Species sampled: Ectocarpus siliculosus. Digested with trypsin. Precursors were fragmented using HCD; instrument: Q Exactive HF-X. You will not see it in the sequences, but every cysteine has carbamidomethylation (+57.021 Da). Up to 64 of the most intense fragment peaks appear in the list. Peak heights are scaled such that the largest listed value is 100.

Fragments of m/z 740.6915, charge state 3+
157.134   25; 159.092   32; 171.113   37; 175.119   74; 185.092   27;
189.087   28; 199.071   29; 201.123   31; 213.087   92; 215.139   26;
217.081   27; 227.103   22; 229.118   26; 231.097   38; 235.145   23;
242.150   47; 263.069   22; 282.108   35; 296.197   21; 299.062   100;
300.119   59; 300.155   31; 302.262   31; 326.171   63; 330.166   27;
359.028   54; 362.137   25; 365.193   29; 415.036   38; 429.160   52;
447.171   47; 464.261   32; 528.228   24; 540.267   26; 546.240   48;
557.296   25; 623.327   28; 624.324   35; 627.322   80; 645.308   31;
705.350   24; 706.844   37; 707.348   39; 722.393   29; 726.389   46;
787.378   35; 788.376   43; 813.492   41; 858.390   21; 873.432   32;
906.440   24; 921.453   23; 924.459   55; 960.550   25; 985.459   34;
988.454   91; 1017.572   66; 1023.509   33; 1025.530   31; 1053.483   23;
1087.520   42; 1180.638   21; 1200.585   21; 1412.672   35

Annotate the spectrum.
988.454 (y7), 627.322 (y4), 175.119 (y1), 326.171 (internal-PDI), 300.119 (b3-H2O), 924.459 (y7-CH4SO), 429.160 (b4-H2O), 546.240 (b5), 447.171 (b4), 726.389 (y5), 788.376 (y12++), 1087.520 (y8), 707.348 (y11++ M+1), 706.844 (y11++), 1412.672 (y11), 159.092 (Imm-W), 464.261 (y3), 873.432 (y6), 645.308 (b6), 365.193 (y2), 199.071 (b2-H2O), 189.087 (a2), 330.166 (internal-TEV), 217.081 (b2), 540.267 (internal-PDIVD), 362.137 (internal-VDM[Oxidation]), 528.228 (b5-H2O)

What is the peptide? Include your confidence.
{"DTTEVVYPDIVDM[Oxidation]VYVW[Trp->Kynurenin]R": "90%"}